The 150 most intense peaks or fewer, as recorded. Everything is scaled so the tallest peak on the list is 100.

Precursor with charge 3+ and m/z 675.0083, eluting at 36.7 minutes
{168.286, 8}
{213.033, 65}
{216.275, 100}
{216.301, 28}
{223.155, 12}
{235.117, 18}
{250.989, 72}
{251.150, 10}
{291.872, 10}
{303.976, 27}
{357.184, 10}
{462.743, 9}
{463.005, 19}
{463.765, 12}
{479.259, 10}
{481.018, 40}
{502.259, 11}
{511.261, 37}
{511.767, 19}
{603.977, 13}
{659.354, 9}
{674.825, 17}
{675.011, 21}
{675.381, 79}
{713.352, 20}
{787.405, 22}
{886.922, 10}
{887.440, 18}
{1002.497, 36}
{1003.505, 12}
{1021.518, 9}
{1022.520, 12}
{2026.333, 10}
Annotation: 223.155 -> a2 | 251.150 -> b2 | 462.743 -> y9^2 | 479.259 -> b4 | 502.259 -> y10-H2O^2 | 511.261 -> y10^2 | 511.767 -> y10^2 iso1 | 659.354 -> y7 | 675.011 -> prec^3 | 713.352 -> y14-H2O^2 | 787.405 -> y8 | 886.922 -> y17^2 | 1002.497 -> b9 | 1003.505 -> b9 iso1 | 1021.518 -> y10
Proposed peptides:
1. HILDTHGLDPHQATASGPR, high, 90%
PTMs: none | Formula: C86H135N29O28 | Theoretical neutral mass: 2022.0031 Da | Error: -0.0 ppm | Intensity explained: 31% | Protein match: Dihydrolipoamide acetyltransferase component of pyruvate dehydrogenase complex (pdhx, F1R0J8) | Neutral mass: 2022.003 Da | Residues the ladder does not order: H1-I2, L3-D4, T5-D9, A13-R19

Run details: This sample is of Danio rerio origin. Conditions of this sample: material: photoreceptor outer segments (retina); genotype: wild type sibling; time: adult, 5 months; extract: sucrose gradient enriched outer segments. The enzyme used for digestion was trypsin. Setup: Q Exactive HF, HCD.